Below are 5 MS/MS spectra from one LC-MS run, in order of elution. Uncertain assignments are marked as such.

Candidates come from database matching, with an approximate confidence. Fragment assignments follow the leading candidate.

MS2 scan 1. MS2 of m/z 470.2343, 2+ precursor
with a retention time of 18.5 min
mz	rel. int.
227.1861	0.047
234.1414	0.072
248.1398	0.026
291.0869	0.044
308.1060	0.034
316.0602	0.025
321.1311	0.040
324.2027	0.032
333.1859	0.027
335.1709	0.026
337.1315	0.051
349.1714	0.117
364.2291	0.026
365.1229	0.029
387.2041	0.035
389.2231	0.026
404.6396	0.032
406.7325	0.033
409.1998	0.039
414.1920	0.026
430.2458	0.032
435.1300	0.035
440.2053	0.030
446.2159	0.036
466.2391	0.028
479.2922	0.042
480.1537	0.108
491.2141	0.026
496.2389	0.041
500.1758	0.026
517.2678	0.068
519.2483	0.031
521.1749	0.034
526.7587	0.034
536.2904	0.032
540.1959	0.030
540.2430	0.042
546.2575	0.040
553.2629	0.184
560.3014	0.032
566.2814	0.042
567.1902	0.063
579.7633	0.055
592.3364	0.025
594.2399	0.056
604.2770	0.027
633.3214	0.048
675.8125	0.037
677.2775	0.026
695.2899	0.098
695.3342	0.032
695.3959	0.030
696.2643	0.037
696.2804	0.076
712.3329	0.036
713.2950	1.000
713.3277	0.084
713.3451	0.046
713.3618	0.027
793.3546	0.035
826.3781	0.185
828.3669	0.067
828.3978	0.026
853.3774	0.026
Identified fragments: 234.1414 y2+, 349.1714 y3+, 387.2041 b3+, 480.1537 internal C[Carbamidomethyl]GFD, 496.2389 y4+, 553.2629 y5+, 695.2899 y6-H2O+, 696.2643 y6-NH3+, 713.2950 y6+, 793.3546 b7+, 826.3781 y7+
Match: IIC[Carbamidomethyl]GFDSK (99%)
Molecular formula: C41H66N10O13S
Protein's organism: Homo sapiens
Measured neutral mass: 938.454 Da

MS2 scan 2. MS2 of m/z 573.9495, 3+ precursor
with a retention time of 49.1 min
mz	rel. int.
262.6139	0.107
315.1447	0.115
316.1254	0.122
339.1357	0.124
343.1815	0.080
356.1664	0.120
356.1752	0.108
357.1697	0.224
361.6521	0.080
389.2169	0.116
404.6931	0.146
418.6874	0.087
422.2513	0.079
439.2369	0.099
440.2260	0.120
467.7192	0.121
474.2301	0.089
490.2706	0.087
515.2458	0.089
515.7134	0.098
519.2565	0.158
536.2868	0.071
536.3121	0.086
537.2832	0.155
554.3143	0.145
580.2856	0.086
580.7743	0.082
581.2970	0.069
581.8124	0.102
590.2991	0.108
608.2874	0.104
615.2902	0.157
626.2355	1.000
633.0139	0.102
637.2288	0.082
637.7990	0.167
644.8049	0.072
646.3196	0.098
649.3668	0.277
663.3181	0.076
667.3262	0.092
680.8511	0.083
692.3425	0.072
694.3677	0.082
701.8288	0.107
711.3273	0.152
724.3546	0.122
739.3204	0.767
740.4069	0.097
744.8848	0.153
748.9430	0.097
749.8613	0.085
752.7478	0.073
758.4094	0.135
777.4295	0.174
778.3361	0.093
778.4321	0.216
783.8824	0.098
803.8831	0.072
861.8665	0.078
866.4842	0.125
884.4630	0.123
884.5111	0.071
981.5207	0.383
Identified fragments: 315.1447 y2-H2O+, 316.1254 y2-NH3+, 361.6521 b6-NH3++, 418.6874 b7++, 515.2458 b9-NH3++, 536.2868 internal PPLNN, 580.7743 b10++, 626.2355 b5+, 637.7990 b11++, 649.3668 internal PPLNNL, 711.3273 a6+, 739.3204 b6+, 749.8613 b13-NH3++, 884.4630 y7+, 981.5207 y8+
Match: MDHQNIPPLNNLQW (85%) / none of these (15%)
Molecular formula: C76H114N22O22S
Protein's organism: Homo sapiens
Measured neutral mass: 1718.827 Da

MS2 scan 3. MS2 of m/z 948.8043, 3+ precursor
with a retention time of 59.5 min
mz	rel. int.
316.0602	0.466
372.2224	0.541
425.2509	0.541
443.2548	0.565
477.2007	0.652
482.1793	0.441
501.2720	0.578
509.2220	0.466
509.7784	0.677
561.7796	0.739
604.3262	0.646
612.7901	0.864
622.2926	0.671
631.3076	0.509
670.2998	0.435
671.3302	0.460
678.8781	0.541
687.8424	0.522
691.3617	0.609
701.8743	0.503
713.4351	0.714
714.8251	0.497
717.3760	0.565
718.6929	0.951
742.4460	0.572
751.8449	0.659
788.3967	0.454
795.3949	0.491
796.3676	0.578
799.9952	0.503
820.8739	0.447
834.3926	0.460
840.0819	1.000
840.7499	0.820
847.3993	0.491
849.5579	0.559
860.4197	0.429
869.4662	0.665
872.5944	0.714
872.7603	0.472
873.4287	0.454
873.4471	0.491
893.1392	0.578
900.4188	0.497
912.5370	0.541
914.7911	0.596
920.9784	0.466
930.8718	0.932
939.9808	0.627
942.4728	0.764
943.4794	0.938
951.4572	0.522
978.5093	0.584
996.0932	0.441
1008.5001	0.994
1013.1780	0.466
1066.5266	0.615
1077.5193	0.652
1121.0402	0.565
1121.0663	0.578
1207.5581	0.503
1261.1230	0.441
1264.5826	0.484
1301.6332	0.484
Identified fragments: none made
Match: unidentified
Measured neutral mass: 2843.391 Da

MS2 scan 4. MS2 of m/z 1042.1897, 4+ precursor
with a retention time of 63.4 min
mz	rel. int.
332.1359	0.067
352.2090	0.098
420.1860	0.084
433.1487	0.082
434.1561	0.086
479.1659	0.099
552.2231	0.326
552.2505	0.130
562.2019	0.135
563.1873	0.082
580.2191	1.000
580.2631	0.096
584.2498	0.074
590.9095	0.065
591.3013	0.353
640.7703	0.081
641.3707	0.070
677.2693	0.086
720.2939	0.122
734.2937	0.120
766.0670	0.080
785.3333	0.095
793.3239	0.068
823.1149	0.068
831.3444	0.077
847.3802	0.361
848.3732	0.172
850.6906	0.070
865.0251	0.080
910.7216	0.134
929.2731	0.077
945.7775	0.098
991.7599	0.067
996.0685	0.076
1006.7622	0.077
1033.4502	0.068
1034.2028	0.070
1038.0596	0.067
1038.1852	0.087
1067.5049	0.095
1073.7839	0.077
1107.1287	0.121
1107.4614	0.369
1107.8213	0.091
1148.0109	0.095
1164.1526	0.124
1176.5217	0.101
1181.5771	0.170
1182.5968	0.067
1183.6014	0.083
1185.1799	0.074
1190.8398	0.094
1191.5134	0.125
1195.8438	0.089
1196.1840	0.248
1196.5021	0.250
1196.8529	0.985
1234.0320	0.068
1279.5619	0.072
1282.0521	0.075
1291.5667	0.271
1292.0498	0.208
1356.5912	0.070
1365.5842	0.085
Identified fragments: 433.1487 b4+, 552.2231 a5+, 562.2019 b5-H2O+, 563.1873 b5-NH3+, 580.2191 b5+, 591.3013 y9++, 677.2693 b6+, 734.2937 b7+, 847.3802 b8+, 1067.5049 y18++, 1107.1287 y28+++, 1107.4614 y28+++ M+1, 1181.5771 y9+, 1196.1840 y31+++, 1282.0521 y22-H2O++
Match: TNC[Carbamidomethyl]GFPGITSDQC[Carbamidomethyl]FDN[Deamidated]GC[Carbamidomethyl]C[Carbamidomethyl]FDSSVTGVPWC[Carbamidomethyl]FHPLPK (50%) / TNC[Carbamidomethyl]GFPGITSDQC[Carbamidomethyl]FDNGC[Carbamidomethyl]C[Carbamidomethyl]FDSSVTGVPWC[Carbamidomethyl]FHPLPK via the M+1 peak (5%) / none of these (45%)
Measured neutral mass: 4164.730 Da

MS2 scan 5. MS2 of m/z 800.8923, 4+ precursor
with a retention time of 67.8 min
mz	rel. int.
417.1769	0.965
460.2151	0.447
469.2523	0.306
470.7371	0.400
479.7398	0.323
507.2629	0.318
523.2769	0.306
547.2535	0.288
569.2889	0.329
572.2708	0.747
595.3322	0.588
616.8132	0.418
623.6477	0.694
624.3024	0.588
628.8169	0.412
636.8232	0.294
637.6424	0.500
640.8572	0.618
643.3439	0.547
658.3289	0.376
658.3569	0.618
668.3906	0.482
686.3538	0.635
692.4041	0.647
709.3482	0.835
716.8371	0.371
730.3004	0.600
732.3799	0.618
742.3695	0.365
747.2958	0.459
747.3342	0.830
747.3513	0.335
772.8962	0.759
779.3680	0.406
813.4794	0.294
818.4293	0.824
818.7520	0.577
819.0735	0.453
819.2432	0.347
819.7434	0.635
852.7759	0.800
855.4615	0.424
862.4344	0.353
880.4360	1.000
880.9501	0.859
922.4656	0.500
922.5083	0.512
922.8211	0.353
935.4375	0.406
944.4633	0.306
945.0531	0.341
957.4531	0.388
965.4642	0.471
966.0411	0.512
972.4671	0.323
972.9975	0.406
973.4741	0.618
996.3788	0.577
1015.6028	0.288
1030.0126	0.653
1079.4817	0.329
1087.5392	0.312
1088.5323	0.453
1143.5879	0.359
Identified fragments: none made
Match: unassigned
Measured neutral mass: 3199.540 Da

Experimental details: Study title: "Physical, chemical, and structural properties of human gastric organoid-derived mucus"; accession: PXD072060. Species listed for the study: Homo sapiens and Sus scrofa domesticus. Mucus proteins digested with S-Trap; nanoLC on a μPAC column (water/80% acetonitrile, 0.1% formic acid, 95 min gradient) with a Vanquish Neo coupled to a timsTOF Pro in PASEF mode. The peptides come from proteins digested with trypsin. Instrument | Bruker Daltonics timsTOF series.